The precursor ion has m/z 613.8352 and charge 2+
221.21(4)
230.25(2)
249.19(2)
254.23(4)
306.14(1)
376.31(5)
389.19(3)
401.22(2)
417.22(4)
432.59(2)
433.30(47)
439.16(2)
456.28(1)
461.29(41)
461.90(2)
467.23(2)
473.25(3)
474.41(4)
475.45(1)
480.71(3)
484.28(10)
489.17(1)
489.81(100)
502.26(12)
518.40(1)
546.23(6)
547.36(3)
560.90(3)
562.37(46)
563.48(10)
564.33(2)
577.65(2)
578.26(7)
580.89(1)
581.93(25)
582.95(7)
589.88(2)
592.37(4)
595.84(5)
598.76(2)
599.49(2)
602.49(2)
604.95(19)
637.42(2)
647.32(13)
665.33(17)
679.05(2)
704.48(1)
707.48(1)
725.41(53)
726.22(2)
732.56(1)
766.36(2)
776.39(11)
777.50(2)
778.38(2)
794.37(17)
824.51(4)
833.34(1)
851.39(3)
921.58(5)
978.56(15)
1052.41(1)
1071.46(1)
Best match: TFGPVYEGK[TMT6plex] (prob. 99%)
Calculated monoisotopic mass: 1225.6546 Da
Mass error: +1.0 ppm
Matched intensity: 76%
Bond coverage: 7 of 8
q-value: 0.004
Protein: ATP-dependent RNA helicase DDX50 (DDX50, Q9BQ39)
Residues: 167-175
Residues whose order the peaks leave open: T1-F2
Fragment matches:
- 221.21: a2
- 249.19: b2
- 376.31: y1
- 433.30: y2
- 461.29: y6 2+
- 484.28: b5-H2O
- 489.81: y7 2+
- 502.26: b5
- 562.37: y3
- 604.95: p-H2O 2+
- 637.42: a6
- 647.32: b6-H2O
- 665.33: b6
- 725.41: y4
- 726.22: y4 isotope
- 776.39: b7-H2O
- 777.50: b7-H2O isotope
- 794.37: b7
- 824.51: y5
- 851.39: b8
- 921.58: y6
- 978.56: y7

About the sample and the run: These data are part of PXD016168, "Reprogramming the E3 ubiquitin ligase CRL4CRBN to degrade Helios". Taxonomy: Homo sapiens. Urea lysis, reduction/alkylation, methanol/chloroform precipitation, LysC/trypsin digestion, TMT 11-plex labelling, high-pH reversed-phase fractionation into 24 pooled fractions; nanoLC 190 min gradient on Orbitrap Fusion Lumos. The digestion used trypsin. Precursors were fragmented using CID; instrument: Orbitrap Fusion Lumos. Expect fragment mass errors of up to 0.5 m/z.